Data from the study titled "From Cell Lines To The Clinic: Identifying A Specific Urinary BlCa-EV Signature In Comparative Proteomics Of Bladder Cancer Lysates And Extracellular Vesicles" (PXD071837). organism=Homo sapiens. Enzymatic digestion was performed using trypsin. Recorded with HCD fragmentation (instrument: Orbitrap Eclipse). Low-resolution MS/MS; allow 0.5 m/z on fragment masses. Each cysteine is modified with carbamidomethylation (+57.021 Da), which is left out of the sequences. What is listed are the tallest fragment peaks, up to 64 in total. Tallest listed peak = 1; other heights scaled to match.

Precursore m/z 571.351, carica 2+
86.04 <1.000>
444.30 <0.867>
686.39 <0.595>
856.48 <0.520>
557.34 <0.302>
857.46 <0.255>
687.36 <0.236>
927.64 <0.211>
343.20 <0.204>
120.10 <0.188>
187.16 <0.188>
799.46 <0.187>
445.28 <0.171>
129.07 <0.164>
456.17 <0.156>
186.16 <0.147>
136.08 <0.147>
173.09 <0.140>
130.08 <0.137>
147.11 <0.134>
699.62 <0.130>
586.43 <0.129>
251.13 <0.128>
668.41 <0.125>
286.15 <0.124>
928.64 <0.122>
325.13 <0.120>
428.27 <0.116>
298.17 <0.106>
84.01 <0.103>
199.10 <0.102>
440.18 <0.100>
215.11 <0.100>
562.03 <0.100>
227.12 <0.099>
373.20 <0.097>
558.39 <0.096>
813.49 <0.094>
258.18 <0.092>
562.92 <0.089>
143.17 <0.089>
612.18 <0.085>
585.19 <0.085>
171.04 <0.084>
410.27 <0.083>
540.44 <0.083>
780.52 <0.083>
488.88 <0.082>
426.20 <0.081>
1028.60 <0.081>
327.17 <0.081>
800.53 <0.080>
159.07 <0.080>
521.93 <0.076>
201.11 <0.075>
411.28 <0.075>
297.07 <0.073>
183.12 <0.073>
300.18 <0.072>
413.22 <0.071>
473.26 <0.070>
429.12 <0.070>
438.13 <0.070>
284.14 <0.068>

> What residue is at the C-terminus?
That is valine (V).

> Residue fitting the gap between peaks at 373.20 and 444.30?
Gap 71.10: alanine (A), residue mass 71.04.

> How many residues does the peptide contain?
Residues: 11.

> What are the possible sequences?
LTLTRLASAPV
Confidence: 85%
Other candidates: something else - 15%

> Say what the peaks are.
[(187.16, "a2"), (215.11, "y2 or b2"), (286.15, "y3"), (300.18, "a3"), (373.20, "y4"), (444.30, "y5"), (445.28, "y5 M+1"), (557.34, "y6"), (558.39, "y6 M+1"), (856.48, "b8"), (857.46, "b8 M+1"), (927.64, "y9 or b9"), (1028.60, "y10")]

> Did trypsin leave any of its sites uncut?
1, after R5.

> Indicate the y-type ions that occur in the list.
y3, y4, y5, y6 and y10.

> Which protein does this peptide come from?
E3 ubiquitin-protein ligase UBR4 (UBR4, Q5T4S7), residues 1940 to 1950.